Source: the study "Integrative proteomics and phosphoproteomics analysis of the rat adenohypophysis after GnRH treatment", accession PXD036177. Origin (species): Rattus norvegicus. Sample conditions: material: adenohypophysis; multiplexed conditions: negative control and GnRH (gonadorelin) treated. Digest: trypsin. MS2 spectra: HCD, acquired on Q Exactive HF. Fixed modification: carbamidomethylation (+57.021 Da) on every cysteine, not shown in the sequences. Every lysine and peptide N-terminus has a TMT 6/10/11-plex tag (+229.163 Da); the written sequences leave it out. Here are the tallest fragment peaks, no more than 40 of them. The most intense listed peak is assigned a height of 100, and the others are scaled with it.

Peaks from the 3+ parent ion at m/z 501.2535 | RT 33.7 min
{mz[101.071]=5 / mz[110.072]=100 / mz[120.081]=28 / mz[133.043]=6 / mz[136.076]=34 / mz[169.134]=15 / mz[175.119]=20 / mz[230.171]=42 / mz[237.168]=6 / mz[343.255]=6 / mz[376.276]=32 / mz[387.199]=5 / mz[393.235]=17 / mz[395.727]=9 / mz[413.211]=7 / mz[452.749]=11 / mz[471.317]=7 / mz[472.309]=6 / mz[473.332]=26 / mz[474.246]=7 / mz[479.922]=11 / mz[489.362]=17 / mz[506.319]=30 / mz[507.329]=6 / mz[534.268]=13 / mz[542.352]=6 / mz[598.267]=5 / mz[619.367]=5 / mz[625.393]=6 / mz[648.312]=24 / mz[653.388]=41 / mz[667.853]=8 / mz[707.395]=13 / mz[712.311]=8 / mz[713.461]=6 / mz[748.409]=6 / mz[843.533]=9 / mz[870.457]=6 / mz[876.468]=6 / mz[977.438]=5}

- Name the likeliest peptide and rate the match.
  1) YIFHNFM[Oxidation]ER 99%

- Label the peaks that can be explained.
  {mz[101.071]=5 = ? / mz[110.072]=100 = imm(H) / mz[120.081]=28 = imm(F) / mz[133.043]=6 = ? / mz[136.076]=34 = imm(Y) / mz[169.134]=15 = ? / mz[175.119]=20 = y1 / mz[230.171]=42 = cleaved tag / mz[237.168]=6 = ? / mz[343.255]=6 = ? / mz[376.276]=32 = ? / mz[387.199]=5 = y3-CH4SO / mz[393.235]=17 = b1 / mz[395.727]=9 = b4²⁺ / mz[413.211]=7 = ? / mz[452.749]=11 = b5²⁺ / mz[471.317]=7 = ? / mz[472.309]=6 = ? / mz[473.332]=26 = ? / mz[474.246]=7 = ? / mz[479.922]=11 = p-CH4SO³⁺ / mz[489.362]=17 = ? / mz[506.319]=30 = b2 / mz[507.329]=6 = ? / mz[534.268]=13 = y4-CH4SO / mz[542.352]=6 = ? / mz[598.267]=5 = y4 / mz[619.367]=5 = ? / mz[625.393]=6 = a3 / mz[648.312]=24 = y5-CH4SO / mz[653.388]=41 = b3 / mz[667.853]=8 = ? / mz[707.395]=13 = ? / mz[712.311]=8 = y5 / mz[713.461]=6 = ? / mz[748.409]=6 = ? / mz[843.533]=9 = ? / mz[870.457]=6 = ? / mz[876.468]=6 = ? / mz[977.438]=5 = ?}

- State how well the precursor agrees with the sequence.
  Error 0.0 ppm vs. calculated m/z 501.2535.